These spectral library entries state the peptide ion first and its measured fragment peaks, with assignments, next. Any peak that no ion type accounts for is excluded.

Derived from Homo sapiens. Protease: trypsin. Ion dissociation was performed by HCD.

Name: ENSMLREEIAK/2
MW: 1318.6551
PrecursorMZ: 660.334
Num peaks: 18
129.102 435 y1-H2O
130.086 469 y1-NH3
147.112 766 y1
218.149 740 y2
226.081 97 b2-H2O
331.232 101 y3
595.811 125 y10^2
651.327 903 prec-H2O^2
651.828 999 prec-H2O^2+i
858.495 88 y7
971.422 126 b8-H2O
989.429 643 b8
1076.566 115 y9
1084.502 98 b9-H2O
1102.513 518 b9
1145.557 244 a10
1155.543 96 b10-H2O
1173.556 757 b10
How sure: high, 99%

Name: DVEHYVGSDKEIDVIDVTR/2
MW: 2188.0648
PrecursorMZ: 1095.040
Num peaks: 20
110.072 534 immonium H
175.119 468 y1
375.236 562 y3
453.210 195 a4
481.205 860 b4
490.264 175 y4
616.273 325 a5
644.268 983 b5
702.417 522 y6
743.337 514 b6
817.440 175 y7
854.942 188 y15^2
923.473 568 y16^2
987.997 223 y17^2
1037.537 177 y18^2
1086.037 290 prec-H2O^2
1187.666 349 y10
1446.745 999 y13
1545.814 700 y14
1708.878 287 y15
How sure: high, 99%

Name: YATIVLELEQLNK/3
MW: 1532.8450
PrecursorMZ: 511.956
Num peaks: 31
129.102 665 y1-H2O
136.076 574 immonium Y
147.113 179 y1
187.145 332 internal TI-CO
197.128 168 internal TI-H2O
207.113 331 a2
215.139 550 internal TI
240.097 140 internal EQ-H2O
243.134 401 internal LE
244.130 134 y2-NH3
258.109 199 internal EQ
261.156 556 y2
314.209 121 internal TIV
318.144 700 b3-H2O
336.156 362 b3
371.193 321 internal LEQ
374.238 403 y3
385.244 138 internal ATIV
431.227 573 b4-H2O
449.239 400 b4
485.272 504 y4-NH3
502.300 504 y4
530.298 410 b5-H2O
548.311 419 b5
613.328 496 y5-H2O
631.341 999 y5
643.380 161 b6-H2O
744.424 983 y6
855.462 317 y7-H2O
873.465 422 y7
986.554 302 y8
How sure: high, 99%

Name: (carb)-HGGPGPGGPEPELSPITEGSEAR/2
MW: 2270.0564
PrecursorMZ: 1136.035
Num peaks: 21
246.155 45 y2
449.188 21 b5
519.251 86 y5
648.293 24 y6
660.284 22 b8
749.340 58 y7
886.377 36 b10
911.939 56 y18^2
959.476 145 y9
988.979 202 y20^2
1017.491 83 y21^2
1046.004 145 y22^2
1046.503 273 y10
1127.023 34 prec-H2O^2
1127.519 999 prec-NH3^2
1159.595 42 y11
1385.688 206 y13
1611.785 107 y15
1668.803 55 y16
1725.835 18 y17
1822.875 82 y18
How sure: high, 99%

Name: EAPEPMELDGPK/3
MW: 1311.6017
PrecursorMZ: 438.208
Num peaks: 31
129.102 75 y1-H2O
147.113 64 y1
155.081 353 internal GP
173.092 71 a2
183.076 142 b2-H2O
199.108 236 internal PE-CO
201.106 80 internal PM-CO
226.155 50 y2-H2O
227.102 693 internal PE
229.099 77 internal PM
244.165 111 y2
280.129 154 b3-H2O
298.139 93 b3
301.187 999 y3
324.155 943 internal PEP
358.142 229 internal EPM
398.204 58 y4-H2O
409.171 153 b4-H2O
416.214 430 y4
427.183 87 b4
443.720 49 y8^2
455.195 110 internal PEPM
506.223 112 b5-H2O
511.287 69 y5-H2O
524.235 140 b5
529.297 572 y5
584.238 136 internal PEPME
640.330 298 y6-H2O
658.340 845 y6
789.380 122 y7
886.434 247 y8
How sure: high, 99%

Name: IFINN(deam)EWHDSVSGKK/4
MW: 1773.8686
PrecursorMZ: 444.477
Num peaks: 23
102.056 54 immonium E
110.072 214 immonium H
120.082 999 immonium F
129.103 600 y1-H2O
130.087 229 y1-NH3
147.114 328 y1
159.092 175 immonium W
186.124 98 internal GK
233.166 833 a2
261.161 260 b2
419.264 156 y4
429.230 134 y8^2
522.270 115 y9^2
577.789 99 y10-H2O^2
586.791 120 y10^2
605.363 130 y6
644.303 159 y11^2
692.318 56 y12-H2O^2
692.810 119 y12-NH3^2
701.327 231 y12^2
720.392 172 y7
857.453 113 y8
1043.522 67 y9
How sure: fairly high, 90%
Other possibilities: IFIN(deam)NEWHDSVSGKK, very low, 5%